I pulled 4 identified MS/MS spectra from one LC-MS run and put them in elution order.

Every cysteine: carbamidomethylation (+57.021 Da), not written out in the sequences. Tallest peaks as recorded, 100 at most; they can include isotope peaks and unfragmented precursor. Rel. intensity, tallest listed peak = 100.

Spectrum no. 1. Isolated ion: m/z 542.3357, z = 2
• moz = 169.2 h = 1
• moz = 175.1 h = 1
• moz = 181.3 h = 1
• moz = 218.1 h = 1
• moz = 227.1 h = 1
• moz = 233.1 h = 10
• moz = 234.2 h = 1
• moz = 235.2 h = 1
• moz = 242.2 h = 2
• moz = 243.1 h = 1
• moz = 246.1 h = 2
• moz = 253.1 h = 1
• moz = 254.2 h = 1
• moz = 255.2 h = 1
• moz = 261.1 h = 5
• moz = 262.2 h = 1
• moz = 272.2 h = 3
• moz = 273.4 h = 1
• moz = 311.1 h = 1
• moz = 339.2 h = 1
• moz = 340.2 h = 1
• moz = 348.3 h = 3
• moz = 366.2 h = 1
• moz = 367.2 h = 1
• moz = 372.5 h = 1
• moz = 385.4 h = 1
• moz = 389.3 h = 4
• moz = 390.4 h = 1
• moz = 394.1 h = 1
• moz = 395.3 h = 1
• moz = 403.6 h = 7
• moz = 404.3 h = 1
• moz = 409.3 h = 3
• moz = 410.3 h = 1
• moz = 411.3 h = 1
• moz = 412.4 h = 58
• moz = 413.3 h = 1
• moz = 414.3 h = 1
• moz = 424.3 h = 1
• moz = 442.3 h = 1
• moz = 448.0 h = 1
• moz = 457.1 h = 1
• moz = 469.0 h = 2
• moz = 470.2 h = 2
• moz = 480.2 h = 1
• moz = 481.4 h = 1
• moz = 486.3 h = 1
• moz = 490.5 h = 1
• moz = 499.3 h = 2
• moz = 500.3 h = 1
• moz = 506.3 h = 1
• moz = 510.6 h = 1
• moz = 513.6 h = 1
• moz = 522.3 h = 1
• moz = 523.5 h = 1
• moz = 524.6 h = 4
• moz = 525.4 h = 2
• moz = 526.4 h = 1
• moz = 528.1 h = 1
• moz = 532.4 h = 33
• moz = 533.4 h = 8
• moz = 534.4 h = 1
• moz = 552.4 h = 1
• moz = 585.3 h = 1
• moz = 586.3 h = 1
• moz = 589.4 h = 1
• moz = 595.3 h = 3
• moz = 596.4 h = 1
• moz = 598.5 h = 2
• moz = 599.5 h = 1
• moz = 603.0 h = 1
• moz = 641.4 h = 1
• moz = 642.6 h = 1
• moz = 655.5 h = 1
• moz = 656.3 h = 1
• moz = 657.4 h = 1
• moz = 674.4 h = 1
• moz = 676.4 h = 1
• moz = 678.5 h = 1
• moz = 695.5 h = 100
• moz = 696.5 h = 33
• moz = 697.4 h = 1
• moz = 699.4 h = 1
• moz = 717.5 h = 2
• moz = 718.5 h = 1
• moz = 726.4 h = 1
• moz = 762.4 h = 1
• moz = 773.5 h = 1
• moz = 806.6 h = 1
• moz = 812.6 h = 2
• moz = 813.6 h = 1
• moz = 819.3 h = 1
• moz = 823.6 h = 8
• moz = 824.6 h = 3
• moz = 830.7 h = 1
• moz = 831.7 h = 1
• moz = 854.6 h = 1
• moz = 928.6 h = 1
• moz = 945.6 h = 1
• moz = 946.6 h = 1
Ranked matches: {"FLKPVNIPR": "99%"}
Error: -3.0 ppm
Matched intensity: 64%
Bond coverage: 4 of 8
Neutral mass: 1082.657 Da
Peak identities: 272.2 is y2 | 695.5 is y6 | 348.3 is y6^2+ | 823.6 is y7 | 412.4 is y7^2+ | 469.0 is y8^2+ | 261.1 is b2 | 389.3 is b3 | 233.1 is a2 | 390.4 is b3 13C | 696.5 is y6 13C | 824.6 is y7 13C

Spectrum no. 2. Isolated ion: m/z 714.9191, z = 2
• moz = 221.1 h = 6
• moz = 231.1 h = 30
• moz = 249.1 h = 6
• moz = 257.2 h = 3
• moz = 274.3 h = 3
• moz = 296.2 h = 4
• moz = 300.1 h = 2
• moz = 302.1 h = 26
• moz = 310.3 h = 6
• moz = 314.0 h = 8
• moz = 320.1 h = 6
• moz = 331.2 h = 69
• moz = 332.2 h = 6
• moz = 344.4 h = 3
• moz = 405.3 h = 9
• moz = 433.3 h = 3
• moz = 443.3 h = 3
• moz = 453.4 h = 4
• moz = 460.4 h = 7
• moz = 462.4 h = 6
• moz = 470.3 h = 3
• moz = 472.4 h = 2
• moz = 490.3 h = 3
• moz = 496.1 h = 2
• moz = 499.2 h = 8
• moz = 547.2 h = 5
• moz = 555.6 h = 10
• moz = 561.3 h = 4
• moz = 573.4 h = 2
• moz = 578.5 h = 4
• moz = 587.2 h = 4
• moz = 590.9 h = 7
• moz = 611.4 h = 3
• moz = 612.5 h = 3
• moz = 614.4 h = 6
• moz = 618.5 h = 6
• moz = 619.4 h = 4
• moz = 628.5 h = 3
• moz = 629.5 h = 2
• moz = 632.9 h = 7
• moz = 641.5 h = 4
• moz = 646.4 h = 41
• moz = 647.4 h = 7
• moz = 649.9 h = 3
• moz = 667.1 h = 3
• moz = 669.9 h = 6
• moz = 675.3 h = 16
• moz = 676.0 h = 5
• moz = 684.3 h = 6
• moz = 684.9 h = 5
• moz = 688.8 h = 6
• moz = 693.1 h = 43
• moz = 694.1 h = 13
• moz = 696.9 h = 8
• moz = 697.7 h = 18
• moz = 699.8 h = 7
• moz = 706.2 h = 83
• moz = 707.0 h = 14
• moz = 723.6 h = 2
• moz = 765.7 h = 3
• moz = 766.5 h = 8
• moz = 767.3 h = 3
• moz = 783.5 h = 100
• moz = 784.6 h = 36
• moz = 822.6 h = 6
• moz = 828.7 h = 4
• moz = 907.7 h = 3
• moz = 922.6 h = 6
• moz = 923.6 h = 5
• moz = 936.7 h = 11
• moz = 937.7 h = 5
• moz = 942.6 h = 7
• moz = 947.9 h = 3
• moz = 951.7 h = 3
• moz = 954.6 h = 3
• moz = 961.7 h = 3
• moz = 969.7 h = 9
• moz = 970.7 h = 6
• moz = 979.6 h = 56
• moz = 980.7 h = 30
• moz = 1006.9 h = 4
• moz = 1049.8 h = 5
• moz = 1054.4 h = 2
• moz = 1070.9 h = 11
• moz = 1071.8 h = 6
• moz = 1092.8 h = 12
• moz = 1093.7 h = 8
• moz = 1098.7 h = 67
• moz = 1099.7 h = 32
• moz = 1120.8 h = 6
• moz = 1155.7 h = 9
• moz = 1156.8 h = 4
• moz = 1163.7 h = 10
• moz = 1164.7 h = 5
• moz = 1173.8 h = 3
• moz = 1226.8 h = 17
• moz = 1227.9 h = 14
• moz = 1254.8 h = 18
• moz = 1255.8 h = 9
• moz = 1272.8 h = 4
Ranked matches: {"FTAIGRPLLEGVR": "99%"}
Error: -0.9 ppm
Matched intensity: 66%
Bond coverage: 10 of 12
Neutral mass: 1427.824 Da
Peak identities: 274.3 is y2 | 331.2 is y3 | 460.4 is y4 | 573.4 is y5 | 783.5 is y7 | 555.6 is y10^2+ | 249.1 is b2 | 320.1 is b3 | 433.3 is b4 | 490.3 is b5 | 646.4 is b6 | 969.7 is b9 | 1098.7 is b10 | 1155.7 is b11 | 1254.8 is b12 | 257.2 is y2-NH3 | 443.3 is y4-NH3 | 766.5 is y7-NH3 | 922.6 is y8-NH3 | 979.6 is y9-NH3 | 1163.7 is y11-NH3 | 231.1 is b2-H2O | 302.1 is b3-H2O | 628.5 is b6-H2O | 951.7 is b9-H2O | 221.1 is a2 | 405.3 is a4 | 462.4 is a5 | 1226.8 is a12 | 706.2 is precursor-H2O^2+ | 647.4 is b6 13C | 784.6 is y7 13C | 970.7 is b9 13C | 980.7 is y9-NH3 13C | 1099.7 is b10 13C | 1156.8 is b11 13C | 1164.7 is y11-NH3 13C | 1255.8 is b12 13C

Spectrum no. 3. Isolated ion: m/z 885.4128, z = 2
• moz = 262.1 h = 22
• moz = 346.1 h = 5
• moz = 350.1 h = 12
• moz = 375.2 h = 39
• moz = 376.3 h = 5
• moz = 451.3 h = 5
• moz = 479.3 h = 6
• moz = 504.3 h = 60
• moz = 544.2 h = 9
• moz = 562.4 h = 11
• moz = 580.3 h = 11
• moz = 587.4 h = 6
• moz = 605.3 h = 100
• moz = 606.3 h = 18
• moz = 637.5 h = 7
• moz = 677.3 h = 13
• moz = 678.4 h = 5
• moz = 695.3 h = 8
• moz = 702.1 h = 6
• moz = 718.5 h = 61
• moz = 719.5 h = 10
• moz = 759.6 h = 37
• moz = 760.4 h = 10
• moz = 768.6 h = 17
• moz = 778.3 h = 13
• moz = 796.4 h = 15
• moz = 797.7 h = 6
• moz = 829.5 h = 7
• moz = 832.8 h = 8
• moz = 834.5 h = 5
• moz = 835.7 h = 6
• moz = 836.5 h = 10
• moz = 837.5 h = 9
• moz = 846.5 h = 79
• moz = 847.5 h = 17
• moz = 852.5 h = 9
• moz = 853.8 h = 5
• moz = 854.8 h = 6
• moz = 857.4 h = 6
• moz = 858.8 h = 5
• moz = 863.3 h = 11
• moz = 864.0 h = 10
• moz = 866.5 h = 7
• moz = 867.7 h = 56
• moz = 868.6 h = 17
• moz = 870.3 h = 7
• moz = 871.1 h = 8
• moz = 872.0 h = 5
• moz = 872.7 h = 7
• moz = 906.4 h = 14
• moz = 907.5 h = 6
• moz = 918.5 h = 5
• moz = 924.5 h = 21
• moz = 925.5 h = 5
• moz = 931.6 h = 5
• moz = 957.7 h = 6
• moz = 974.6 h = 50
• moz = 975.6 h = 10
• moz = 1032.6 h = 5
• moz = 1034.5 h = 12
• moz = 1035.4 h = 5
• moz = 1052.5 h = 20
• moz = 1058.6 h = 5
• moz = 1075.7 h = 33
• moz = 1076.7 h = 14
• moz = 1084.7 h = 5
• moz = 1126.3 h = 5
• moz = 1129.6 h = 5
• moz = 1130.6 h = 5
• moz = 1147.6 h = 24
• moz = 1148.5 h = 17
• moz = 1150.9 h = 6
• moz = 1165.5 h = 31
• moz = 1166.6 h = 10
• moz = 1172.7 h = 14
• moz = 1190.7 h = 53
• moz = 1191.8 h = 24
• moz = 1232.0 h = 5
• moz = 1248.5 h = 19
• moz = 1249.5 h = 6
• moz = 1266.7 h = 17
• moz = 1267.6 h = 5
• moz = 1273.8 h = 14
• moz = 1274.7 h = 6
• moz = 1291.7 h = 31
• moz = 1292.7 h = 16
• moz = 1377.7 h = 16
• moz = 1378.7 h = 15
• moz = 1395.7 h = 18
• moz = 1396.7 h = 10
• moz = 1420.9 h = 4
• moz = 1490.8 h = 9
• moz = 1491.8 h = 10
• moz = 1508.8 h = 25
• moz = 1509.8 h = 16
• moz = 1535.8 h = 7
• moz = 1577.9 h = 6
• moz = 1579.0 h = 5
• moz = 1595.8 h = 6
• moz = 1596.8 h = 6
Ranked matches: {"SFDETDTQQLTEISR": "99%"}
Error: -0.3 ppm
Matched intensity: 77%
Bond coverage: 13 of 14
Neutral mass: 1768.811 Da
Peak identities: 262.1 is y2 | 375.2 is y3 | 504.3 is y4 | 605.3 is y5 | 718.5 is y6 | 846.5 is y7 | 974.6 is y8 | 1075.7 is y9 | 1190.7 is y10 | 1291.7 is y11 | 1420.9 is y12 | 1535.8 is y13 | 768.6 is y13^2+ | 350.1 is b3 | 479.3 is b4 | 580.3 is b5 | 695.3 is b6 | 796.4 is b7 | 924.5 is b8 | 1052.5 is b9 | 1165.5 is b10 | 1266.7 is b11 | 1395.7 is b12 | 1508.8 is b13 | 1595.8 is b14 | 587.4 is y5-H2O | 829.5 is y7-NH3 | 1058.6 is y9-NH3 | 1172.7 is y10-H2O | 1273.8 is y11-H2O | 759.6 is y13-H2O^2+ | 562.4 is b5-H2O | 677.3 is b6-H2O | 778.3 is b7-H2O | 906.4 is b8-H2O | 1034.5 is b9-H2O | 1147.6 is b10-H2O | 1248.5 is b11-H2O | 1377.7 is b12-H2O | 1490.8 is b13-H2O | 1491.8 is b13-NH3 | 1577.9 is b14-H2O | 451.3 is a4 | 376.3 is y3 13C | 606.3 is y5 13C | 678.4 is b6-H2O 13C | 719.5 is y6 13C | 847.5 is y7 13C | 925.5 is b8 13C | 975.6 is y8 13C | 1076.7 is y9 13C | 1166.6 is b10 13C | 1191.8 is y10 13C | 1267.6 is b11 13C | 1292.7 is y11 13C | 1396.7 is b12 13C | 1509.8 is b13 13C | 1579.0 is b14-H2O 13C | 1596.8 is b14 13C

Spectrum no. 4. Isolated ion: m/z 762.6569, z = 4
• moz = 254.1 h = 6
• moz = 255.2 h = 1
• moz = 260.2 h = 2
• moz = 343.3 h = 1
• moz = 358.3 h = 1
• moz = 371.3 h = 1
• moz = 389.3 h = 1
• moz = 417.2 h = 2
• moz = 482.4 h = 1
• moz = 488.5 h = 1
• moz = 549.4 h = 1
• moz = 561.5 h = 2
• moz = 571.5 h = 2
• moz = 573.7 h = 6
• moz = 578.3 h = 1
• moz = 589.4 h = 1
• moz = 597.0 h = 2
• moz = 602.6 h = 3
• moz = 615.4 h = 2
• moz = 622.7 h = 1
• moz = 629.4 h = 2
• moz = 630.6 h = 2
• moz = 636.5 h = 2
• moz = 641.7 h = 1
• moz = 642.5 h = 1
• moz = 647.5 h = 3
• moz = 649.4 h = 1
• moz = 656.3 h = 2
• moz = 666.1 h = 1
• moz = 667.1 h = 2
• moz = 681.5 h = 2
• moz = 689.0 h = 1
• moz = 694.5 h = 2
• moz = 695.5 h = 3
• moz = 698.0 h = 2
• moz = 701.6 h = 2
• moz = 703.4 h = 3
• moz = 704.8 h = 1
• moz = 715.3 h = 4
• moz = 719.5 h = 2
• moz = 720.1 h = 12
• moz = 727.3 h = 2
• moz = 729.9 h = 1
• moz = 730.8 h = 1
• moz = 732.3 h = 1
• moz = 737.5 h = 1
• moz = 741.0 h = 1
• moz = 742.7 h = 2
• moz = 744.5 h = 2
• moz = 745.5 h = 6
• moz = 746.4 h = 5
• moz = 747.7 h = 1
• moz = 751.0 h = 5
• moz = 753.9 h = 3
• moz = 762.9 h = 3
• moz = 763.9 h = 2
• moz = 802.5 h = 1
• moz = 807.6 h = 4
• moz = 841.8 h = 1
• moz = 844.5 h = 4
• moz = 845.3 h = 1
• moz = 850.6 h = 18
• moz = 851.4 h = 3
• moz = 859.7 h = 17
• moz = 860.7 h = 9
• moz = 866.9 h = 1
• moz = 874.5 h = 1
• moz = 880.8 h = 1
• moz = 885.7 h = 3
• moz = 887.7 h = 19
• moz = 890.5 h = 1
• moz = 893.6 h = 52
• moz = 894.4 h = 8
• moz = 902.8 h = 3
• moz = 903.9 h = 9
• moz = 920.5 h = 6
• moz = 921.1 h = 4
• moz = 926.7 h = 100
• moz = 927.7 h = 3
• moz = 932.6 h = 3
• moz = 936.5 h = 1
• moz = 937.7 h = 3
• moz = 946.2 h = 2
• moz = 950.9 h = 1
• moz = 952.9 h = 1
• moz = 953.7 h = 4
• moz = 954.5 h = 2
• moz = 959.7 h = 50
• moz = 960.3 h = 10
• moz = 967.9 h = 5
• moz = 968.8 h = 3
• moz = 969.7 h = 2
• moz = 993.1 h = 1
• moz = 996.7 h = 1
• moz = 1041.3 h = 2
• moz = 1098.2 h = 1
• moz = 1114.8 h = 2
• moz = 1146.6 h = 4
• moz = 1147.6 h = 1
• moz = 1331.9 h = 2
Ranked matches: {"ATVVEEKPLFESPCVTEAKPLSFLDLK": "99%"}
Error: +1.6 ppm
Matched intensity: 21%
Bond coverage: 7 of 26
Neutral mass: 3046.598 Da
Peak identities: 260.2 is y2 | 932.6 is y8 | 681.5 is y12^2+ | 859.7 is y15^2+ | 1041.3 is y18^2+ | 893.6 is y23^3+ | 629.4 is b6 | 254.1 is b3-H2O | 850.6 is y15-H2O^2+ or y22^3+

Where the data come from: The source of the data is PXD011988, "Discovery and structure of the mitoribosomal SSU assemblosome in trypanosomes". Biological source: Trypanosoma brucei brucei TREU927. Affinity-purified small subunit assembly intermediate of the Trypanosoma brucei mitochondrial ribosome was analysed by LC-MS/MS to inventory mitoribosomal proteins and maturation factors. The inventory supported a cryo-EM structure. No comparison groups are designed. Sample details: strain: TREU927; material: affinity-purified mitoribosomal small subunit assembly intermediate. The sample was digested using trypsin. Instrument for these spectra: LTQ Orbitrap Elite. Fragment tolerance: 0.5 m/z.